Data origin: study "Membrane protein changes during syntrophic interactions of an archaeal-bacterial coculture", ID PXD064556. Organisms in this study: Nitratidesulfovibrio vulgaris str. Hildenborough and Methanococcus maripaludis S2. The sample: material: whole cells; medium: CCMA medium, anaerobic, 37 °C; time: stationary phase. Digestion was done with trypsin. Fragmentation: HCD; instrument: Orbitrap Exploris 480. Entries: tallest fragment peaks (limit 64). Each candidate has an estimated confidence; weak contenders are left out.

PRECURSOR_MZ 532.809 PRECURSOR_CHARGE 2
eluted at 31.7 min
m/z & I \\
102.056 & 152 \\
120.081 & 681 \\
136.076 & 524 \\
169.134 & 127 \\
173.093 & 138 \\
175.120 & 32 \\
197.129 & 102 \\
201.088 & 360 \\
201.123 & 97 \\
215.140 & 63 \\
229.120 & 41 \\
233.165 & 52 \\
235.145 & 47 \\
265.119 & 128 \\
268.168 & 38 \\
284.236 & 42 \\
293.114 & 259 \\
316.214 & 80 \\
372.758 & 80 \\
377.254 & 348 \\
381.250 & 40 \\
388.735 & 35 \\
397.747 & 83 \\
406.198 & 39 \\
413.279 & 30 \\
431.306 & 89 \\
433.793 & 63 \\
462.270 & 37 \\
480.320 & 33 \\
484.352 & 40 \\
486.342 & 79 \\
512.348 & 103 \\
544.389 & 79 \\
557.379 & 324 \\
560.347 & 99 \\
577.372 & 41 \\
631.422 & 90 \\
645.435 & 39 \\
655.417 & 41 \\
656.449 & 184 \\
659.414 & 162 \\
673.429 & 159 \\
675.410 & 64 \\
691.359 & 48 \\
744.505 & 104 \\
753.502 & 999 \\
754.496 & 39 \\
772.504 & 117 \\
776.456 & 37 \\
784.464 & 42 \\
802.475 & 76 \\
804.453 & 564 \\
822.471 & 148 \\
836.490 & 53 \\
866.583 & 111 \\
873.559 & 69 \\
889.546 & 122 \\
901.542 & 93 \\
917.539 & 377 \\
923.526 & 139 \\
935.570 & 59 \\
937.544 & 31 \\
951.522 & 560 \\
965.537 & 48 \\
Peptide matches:
1. EYLDKIKR: 90%
Chemical formula: C48H81N13O14; Calculated monoisotopic mass: 1063.6026 Da; Matched intensity: 17%; Cleavages seen: 5 of 7; Neutral mass: 1063.603 Da
Identified fragments: 102.06: a1, 136.08: immonium Y, 175.12: y1, 265.12: a2, 293.11: b2, 406.20: b3, 544.39: y4, 659.41: y5, 754.50: y6-H2O, 772.50: y6, 935.57: y7